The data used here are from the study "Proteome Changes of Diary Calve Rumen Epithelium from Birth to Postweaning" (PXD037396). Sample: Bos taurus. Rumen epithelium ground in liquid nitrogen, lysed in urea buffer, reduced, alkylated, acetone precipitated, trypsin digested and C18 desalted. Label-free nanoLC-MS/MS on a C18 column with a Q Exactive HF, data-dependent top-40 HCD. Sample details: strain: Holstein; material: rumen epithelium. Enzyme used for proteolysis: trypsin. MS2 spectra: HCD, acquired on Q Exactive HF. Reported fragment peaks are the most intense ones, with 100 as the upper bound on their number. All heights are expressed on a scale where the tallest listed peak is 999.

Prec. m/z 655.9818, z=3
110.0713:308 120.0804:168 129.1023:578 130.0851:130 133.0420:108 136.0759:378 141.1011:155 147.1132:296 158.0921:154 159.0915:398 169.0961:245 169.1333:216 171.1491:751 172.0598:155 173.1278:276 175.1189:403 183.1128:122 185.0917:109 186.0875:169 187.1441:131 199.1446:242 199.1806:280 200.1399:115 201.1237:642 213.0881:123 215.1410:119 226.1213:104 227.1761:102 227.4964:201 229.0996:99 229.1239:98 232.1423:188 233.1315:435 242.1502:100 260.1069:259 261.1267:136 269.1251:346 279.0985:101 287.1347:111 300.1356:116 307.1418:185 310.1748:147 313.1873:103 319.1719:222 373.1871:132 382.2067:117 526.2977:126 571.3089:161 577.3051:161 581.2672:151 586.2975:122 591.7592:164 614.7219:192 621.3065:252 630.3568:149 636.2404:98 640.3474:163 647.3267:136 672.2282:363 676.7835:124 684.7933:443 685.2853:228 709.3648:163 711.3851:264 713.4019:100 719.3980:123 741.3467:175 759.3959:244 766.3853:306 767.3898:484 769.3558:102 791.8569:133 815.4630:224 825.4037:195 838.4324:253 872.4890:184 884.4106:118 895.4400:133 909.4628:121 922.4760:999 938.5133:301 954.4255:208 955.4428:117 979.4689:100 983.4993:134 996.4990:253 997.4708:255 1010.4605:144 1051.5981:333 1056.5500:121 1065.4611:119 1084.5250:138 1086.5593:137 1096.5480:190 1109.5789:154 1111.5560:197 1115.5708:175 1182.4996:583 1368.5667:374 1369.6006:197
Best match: VVNATLWGDDADKFDGSR
Chance of being right: 99%
Modified residues: none
Elemental formula: C85H128N24O30
Calculated monoisotopic mass: 1964.9228 Da
Error: +0.4 ppm
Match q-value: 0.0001
From protein: Replication protein A subunit (RPA1, Q0VCV0)
Position in protein: 355-372
Organism: Bos taurus
Order not shown by the fragments: G8-D9, A11-D12, F14-D15, G16-S17
Marked peaks:
- 120.0804: imm. F
- 158.0921: y_1-NH3
- 159.0915: imm. W
- 171.1491: a_2
- 175.1189: y_1
- 199.1446: b_2
- 269.1251: int. NAT-H2O
- 287.1347: int. NAT
- 313.1873: b_3
- 319.1719: y_3
- 581.2672: y_5
- 591.7592: y_11++
- 684.7933: y_12++
- 709.3648: y_6
- 741.3467: y_13++
- 791.8569: y_14++
- 884.4106: y_16++
- 895.4400: y_8
- 1010.4605: y_9
- 1182.4996: y_11
- 1368.5667: y_12
Looks chimeric with: EDLDKVEPAVIEAQNAVK (3+, m/z 656.68): y_1 147.1132, y_6 630.3568, y_7 759.3959, y_8 872.4890, b_10 1096.5480